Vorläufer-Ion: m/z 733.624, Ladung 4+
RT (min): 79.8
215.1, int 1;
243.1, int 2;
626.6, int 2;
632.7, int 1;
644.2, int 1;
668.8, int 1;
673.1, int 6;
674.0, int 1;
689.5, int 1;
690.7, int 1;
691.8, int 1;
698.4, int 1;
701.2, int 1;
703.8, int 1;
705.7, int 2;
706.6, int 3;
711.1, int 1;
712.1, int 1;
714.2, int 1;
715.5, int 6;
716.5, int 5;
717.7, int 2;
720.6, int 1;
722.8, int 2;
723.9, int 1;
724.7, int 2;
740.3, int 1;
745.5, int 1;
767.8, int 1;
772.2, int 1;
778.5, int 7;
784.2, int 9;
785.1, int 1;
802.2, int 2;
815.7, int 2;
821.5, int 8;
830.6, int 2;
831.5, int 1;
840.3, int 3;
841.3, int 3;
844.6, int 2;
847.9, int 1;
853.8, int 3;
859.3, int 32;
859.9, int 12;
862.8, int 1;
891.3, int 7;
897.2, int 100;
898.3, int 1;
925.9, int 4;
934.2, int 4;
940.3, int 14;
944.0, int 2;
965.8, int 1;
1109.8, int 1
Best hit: IEIN[Deamidated]EDTGEHLISGQGELHLEVITQR
How sure: tentative, 50%
Other contenders: IEINEDTGEHLISGQGELHLEVITQR isolated at M+1 (doubtful, 20%); IEINEDTGEHLISGQ[Deamidated]GELHLEVITQR (doubtful, 10%); something unlisted (doubtful, 20%)
Taxon: Haloferax volcanii
Precursor neutral mass: 2930.467 Da
Annotation for the leading candidate:
mz,ion
243.1,b2+
715.5,b6+
784.2,y14++
821.5,y22+++
897.2,y16++
940.3,y25+++

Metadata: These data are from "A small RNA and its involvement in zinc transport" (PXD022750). The sample was obtained from Haloferax volcanii. Recorded for this sample: strain: H66; genotype: wild type; material: cells; extract: cytosolic fraction; medium: Hv-Ca medium with uracil; time: exponential phase (OD650 0.6-0.74). Digestion: trypsin. The measurements used LTQ Orbitrap Velos as the mass spectrometer and CID for fragmentation. Expect fragment mass errors of up to 0.5 m/z.